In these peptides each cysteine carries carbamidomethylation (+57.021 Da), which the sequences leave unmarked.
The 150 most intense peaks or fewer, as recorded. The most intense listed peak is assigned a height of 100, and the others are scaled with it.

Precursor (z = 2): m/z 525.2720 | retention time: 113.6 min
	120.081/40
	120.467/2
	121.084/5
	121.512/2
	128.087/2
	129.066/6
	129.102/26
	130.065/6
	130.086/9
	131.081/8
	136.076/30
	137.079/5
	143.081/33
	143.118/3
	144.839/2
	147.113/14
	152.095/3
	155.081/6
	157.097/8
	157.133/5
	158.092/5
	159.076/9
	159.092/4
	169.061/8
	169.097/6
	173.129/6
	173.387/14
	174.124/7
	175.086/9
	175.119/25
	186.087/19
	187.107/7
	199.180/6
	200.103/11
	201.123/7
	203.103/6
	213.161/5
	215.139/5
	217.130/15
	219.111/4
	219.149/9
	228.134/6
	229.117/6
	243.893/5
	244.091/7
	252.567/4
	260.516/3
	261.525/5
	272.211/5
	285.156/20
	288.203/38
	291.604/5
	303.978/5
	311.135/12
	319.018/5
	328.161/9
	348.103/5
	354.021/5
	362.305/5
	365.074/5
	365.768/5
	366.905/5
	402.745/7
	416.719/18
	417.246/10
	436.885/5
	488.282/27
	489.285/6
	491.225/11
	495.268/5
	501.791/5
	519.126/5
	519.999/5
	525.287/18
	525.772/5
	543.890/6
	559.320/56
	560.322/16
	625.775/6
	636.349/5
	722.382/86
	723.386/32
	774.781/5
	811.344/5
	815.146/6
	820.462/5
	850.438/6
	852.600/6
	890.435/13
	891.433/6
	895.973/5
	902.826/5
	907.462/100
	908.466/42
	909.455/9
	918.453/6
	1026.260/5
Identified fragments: 175.119: y1 +R, 288.203: y2 +I, 417.246: y3 +E, 488.282: y4 +A, 559.320: y5 +A, 722.382: y6 +Y, 850.438: y7 +Q, 907.462: y8 +G, 143.081: b1 +[Carbamyl]-V, 200.103: b2 +G, 328.161: b3 +Q, 491.225: b4 +Y, 158.092: y1-NH3, 416.719: y7-H2O 2+, 890.435: y8-NH3, 311.135: b3-NH3, 186.087: int(GQ), 136.076: immonium Y, 137.079: immonium Y isotope, 489.285: y4 isotope, 560.322: y5 isotope, 723.386: y6 isotope, 891.433: y8-NH3 isotope, 908.466: y8 isotope
Proposed sequence: [Carbamyl]-VGQYAAEIR - 0.85
Mods: carbamylation on the N-terminus | Calculated mass: 1048.5302 Da | Matched intensity: 55% | Cleavages seen: 8 of 8 | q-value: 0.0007 | Precursor neutral mass: 1048.529 Da

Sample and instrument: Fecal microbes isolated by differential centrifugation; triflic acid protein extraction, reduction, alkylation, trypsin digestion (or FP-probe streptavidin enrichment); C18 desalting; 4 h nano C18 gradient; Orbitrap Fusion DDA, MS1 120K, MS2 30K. Experimental condition: organism: human gut microbiota; material: fecal microbes (stool). The peptides result from digestion with trypsin. Fragmentation by HCD; spectra measured on Orbitrap Fusion.